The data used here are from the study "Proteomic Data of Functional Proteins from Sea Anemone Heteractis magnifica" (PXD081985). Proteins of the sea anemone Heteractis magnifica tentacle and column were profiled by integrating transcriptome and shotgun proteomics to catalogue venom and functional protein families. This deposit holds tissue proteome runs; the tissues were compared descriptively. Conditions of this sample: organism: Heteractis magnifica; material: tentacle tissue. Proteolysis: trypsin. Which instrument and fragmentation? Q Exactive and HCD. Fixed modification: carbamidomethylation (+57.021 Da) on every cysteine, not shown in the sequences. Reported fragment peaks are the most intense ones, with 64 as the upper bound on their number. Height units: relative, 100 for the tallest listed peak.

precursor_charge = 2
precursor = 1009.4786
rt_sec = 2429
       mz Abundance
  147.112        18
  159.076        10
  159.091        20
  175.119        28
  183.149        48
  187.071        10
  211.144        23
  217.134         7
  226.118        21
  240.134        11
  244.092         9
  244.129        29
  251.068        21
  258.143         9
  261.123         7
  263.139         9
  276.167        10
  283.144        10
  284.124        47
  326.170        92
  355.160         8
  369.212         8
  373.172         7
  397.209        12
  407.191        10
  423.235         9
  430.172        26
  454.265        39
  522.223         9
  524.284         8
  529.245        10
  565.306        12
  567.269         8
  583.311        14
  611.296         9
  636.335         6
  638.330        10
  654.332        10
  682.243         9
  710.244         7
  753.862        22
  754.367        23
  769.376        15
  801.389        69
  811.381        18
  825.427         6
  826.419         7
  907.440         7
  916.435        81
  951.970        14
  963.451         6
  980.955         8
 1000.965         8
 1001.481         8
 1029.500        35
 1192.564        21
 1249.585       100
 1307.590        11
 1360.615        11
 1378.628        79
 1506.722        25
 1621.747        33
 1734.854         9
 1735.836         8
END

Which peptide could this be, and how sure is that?
DAPIDKEGYLDYNTFTR (prob. 99%)

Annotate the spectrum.
159.076: a2+
175.119: y1+
183.149: int PI-CO
187.071: b2+
211.144: int PI
240.134: int KE-H2O
244.129: int DK
258.143: int KE
276.167: y2+
284.124: b3+
326.170: int PID
355.160: int DKE-H2O
369.212: a4+
373.172: int DKE
397.209: b4+
423.235: y3+
454.265: int PIDK
524.284: y4+
583.311: int PIDKE
638.330: y5+
753.862: y12++
754.367: y12++ 13C
769.376: b7+
801.389: y6+
811.381: y13++
907.440: y15-H2O++
951.970: y16++
1000.965: precursor-NH3++
1029.500: y8+
1192.564: y9+
1249.585: y10+
1360.615: y11-H2O+
1378.628: y11+
1506.722: y12+
1621.747: y13+

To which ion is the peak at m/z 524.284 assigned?
m/z 524.284 is due to y4+, that is, the last 4 residues (TFTR), charge 1+.

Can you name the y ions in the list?
y1, y2, y3, y4, y5, y6, y8, y9, y10, y11, y12, y13 and y16.

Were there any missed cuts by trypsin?
n = 1; after K6.

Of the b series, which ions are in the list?
b2, b3, b4 and b7.